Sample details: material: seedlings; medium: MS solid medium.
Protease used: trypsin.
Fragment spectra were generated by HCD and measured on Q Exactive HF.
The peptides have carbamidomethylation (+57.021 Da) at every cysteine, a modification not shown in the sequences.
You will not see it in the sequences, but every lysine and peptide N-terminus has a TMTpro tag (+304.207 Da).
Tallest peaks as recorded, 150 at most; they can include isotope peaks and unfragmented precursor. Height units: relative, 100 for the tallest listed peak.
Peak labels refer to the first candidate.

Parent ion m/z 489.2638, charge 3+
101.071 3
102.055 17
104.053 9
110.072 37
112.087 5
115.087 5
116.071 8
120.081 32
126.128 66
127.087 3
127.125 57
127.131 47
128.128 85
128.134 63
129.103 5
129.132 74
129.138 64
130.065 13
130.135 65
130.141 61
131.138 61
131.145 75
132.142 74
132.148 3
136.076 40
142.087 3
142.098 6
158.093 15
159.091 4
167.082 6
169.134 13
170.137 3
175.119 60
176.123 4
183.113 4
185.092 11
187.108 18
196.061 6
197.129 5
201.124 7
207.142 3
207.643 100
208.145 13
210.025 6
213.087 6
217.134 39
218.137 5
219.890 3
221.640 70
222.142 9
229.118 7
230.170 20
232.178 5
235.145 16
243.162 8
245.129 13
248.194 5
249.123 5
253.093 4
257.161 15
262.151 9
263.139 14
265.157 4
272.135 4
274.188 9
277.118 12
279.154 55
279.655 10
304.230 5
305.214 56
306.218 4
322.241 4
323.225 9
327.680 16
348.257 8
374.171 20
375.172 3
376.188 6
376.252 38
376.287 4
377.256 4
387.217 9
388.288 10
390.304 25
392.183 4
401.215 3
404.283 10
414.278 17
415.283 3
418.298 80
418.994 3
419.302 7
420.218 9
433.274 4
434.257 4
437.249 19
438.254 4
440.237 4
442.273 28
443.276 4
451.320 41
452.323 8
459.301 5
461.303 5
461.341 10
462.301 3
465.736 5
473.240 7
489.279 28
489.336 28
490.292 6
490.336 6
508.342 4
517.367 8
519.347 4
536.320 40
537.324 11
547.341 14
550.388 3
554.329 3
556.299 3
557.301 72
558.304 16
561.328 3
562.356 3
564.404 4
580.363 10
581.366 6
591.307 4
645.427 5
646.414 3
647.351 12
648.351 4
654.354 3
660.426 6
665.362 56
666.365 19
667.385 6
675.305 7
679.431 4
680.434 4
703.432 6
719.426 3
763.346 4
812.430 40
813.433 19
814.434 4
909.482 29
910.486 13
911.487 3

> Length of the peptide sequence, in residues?
Peptide length = 9 residues.

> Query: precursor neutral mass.
1464.770 Da, obtained as 3 × (m/z − 1.00728).

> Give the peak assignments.
y1 175.119, y2 274.188, y3 437.249, y4 536.320, y5 665.362, y6 812.430, y7 909.482, b1 442.273, b1++ 221.640, b2 557.301, b2++ 279.154, b3 654.354, b3++ 327.680, b4++ 401.215, b5++ 465.736, y1-NH3 158.093, y2-NH3 257.161, y5-H2O 647.351, a1 414.278, int(DP-CO) 185.092, int(EV-CO) 201.124, int(DP) 213.087, int(PF-CO) 217.134, int(EV) 229.118, int(VY-CO) 235.145, int(PF) 245.129, int(FE-CO) 249.123, int(VY) 263.139, int(FE) 277.118, int(PFE) 374.171, int(FEV) 376.188, int(EVY) 392.183, int(PFEV) 473.240, immonium E 102.055, immonium H 110.072, immonium R-NH3 112.087, immonium F 120.081, immonium Y 136.076, cleaved tag 305.214, tag reporter 126.128, tag reporter 127.125, tag reporter 127.131, tag reporter 128.128, tag reporter 128.134, tag reporter 129.132, tag reporter 129.138, tag reporter 130.135, tag reporter 130.141, tag reporter 131.138, tag reporter 131.145, tag reporter 132.142, tag reporter 132.148, y1 isotope 176.123, int(PF-CO) isotope 218.137, b1++ isotope 222.142, b2++ isotope 279.655, cleaved tag isotope 306.218, int(PFE) isotope 375.172, a1 isotope 415.283, y3 isotope 438.254, b1 isotope 443.276, y4 isotope 537.324, b2 isotope 558.304, y5-H2O isotope 648.351, y5 isotope 666.365, y6 isotope 813.433, y6 2nd isotope 814.434, y7 isotope 910.486, y7 2nd isotope 911.487

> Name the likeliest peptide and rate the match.
HDPFEVYVR - 99%